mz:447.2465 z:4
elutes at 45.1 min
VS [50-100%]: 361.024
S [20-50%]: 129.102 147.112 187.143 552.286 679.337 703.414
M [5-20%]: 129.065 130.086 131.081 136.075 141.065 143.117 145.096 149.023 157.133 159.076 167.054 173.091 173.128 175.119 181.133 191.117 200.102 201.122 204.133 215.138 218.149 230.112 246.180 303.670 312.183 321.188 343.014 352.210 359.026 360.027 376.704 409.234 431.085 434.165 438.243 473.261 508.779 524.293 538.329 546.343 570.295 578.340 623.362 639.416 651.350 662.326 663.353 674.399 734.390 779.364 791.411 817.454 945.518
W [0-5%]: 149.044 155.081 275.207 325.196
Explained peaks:
147.112,y1+ +K
275.207,y2+ +K
703.414,y6+
352.210,y6++
817.454,y7+ +N
409.234,y7++
945.518,y9+ +GA
473.261,y9++
508.779,y10++ +A
570.295,b5+
129.102,y1-H2O+
130.086,y1-NH3+
639.416,y6-CH4SO+
438.243,b4-H2O+
552.286,b5-H2O+
651.350,b6-H2O+
376.704,b7-H2O++
159.076,a2+
200.102,int. AGA
230.112,int. TAG
Sequence: EGLRNVTAGANPM(+15.99)ALKK
Certainty: 90%
PTMs: oxidation on M13 | Elemental formula: C75H132N24O24S | Backbone bonds with an ion: 7 of 16 | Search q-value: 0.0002 | Residues whose order the peaks leave open: E1-N5, V6-T7, G9-A10, P12-L15

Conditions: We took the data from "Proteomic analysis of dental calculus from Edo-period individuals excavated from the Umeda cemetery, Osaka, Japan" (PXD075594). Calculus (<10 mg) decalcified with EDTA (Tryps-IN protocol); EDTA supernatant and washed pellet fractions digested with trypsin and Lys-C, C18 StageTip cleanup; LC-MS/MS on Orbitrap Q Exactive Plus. Experimental condition: organism: Homo sapiens; material: dental calculus (archaeological). The digest was prepared with trypsin. Precursors were fragmented using HCD; instrument: Q Exactive Plus.